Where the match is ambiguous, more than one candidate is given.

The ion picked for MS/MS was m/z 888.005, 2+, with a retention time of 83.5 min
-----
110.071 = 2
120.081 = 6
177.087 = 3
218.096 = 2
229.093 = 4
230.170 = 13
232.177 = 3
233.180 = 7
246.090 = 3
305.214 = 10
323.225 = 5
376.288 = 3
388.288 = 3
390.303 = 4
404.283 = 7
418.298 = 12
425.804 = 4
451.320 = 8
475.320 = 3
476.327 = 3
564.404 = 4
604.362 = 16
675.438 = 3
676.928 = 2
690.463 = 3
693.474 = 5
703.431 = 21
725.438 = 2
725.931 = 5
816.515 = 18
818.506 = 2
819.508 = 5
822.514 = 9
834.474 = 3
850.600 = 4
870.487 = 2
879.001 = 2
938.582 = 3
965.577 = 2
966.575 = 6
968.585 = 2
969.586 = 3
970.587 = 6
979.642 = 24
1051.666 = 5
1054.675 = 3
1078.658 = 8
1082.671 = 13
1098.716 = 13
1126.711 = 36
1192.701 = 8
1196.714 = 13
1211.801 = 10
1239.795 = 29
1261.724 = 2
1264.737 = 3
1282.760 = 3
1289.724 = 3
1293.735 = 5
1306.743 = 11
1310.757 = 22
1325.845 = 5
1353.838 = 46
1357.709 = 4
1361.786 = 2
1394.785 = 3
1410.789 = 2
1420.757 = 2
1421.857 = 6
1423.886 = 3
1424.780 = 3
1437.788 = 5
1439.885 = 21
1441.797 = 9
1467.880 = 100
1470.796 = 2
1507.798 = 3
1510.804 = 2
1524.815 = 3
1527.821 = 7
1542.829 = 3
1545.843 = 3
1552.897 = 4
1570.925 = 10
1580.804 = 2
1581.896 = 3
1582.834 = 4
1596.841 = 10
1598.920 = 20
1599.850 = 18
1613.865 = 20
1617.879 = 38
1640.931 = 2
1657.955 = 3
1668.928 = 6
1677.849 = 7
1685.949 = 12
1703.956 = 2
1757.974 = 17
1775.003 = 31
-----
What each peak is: y2 = 177.087, y9 = 1357.709, b1 = 418.298, b2 = 850.600, b3 = 979.642, b4 = 1126.711, b5 = 1239.795, b6 = 1353.838, b7 = 1467.880, b8 = 1598.920, b9 = 1685.949, b7-H2O²⁺ = 725.438, b7-NH3²⁺ = 725.931, b8-NH3 = 1581.896, b9-NH3 = 1668.928, b9-H2O²⁺ = 834.474, a1 = 390.303, a4 = 1098.716, a5 = 1211.801, a6 = 1325.845, a7 = 1439.885, a8 = 1570.925, a9 = 1657.955, prec-H2O²⁺ = 879.001, prec = 1775.003, imm(F) = 120.081, tag ion = 305.214
First choice: [TMTpro]-LK[TMTpro]EFLNNMSA (near certain, 99%)
Modified residues: a TMTpro tag on the N-terminus and a TMTpro tag on K2
Share of listed intensity explained: 48%
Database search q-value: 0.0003
Source protein: Lysophospholipase D GDPD1 (Gdpd1, Q0VGK4)
Residues the ladder does not order: none

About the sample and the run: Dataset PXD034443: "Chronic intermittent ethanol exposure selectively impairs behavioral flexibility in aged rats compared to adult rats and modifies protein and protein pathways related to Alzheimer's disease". Biological source: Rattus norvegicus. Cleaved with trypsin. The measurements were made on Q Exactive HF.